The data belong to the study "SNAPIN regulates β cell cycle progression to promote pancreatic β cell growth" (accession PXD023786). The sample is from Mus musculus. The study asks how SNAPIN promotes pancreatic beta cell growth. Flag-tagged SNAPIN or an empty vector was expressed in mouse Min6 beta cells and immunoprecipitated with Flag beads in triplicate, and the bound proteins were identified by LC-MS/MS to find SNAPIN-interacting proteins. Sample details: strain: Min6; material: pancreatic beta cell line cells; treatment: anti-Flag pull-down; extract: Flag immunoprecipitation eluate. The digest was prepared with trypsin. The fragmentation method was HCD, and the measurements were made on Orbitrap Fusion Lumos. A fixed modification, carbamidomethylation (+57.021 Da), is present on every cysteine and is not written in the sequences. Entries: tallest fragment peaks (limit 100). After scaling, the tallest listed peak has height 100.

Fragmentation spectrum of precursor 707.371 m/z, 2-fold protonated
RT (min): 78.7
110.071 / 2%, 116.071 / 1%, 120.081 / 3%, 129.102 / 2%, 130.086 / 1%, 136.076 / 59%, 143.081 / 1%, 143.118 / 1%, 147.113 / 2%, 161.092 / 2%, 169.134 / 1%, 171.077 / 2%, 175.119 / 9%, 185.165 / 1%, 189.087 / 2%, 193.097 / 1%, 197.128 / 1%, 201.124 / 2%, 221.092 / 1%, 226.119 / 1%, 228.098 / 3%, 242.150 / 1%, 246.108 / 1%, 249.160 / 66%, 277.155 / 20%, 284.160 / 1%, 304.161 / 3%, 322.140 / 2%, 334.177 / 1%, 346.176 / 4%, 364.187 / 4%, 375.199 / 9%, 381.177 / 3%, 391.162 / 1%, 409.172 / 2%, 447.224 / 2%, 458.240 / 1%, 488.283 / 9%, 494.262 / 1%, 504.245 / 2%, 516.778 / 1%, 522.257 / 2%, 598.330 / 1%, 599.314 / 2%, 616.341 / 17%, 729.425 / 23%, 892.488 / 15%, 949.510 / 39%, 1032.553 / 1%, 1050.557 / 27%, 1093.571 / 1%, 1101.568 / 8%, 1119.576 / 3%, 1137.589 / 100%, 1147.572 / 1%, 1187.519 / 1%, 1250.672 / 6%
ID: YLSTGYLQIAER
Probability correct: 99%
Molecular formula: C64H100N16O20 | Monoisotopic mass: 1412.7300 Da | Explained intensity: 92% | Cleavages seen: 11 of 11 | From protein: Dysbindin (Dtnbp1, Q91WZ8) | Location: 210-221 | Species: Mus musculus | Measured neutral mass: 1412.727 Da | Peptide ends: one end was not made by the enzyme | Stretches of unproven order: none
Fragment matches: Imm-Y (136.076), internal ST-CO (161.092), internal ST-H2O (171.077), y1 (175.119), internal ST (189.087), internal GY-CO (193.097), internal LS (201.124), internal GY (221.092), internal STG-H2O (228.098), internal LQ (242.150), internal STG (246.108), a2 (249.160), b2 (277.155), y2 (304.161), internal TGY (322.140), internal GYL (334.177), b3-H2O (346.176), b3 (364.187), y3 (375.199), internal STGY (409.172), b4-H2O (447.224), y4 (488.283), a5 (494.262), b5-H2O (504.245), y9-H2O^2 (516.778), b5 (522.257), y5-H2O (598.330), y5-NH3 (599.314), y5 (616.341), y6 (729.425), y7 (892.488), y8 (949.510), y9-H2O (1032.553), y9 (1050.557), y10-H2O (1119.576), y10 (1137.589), y11 (1250.672)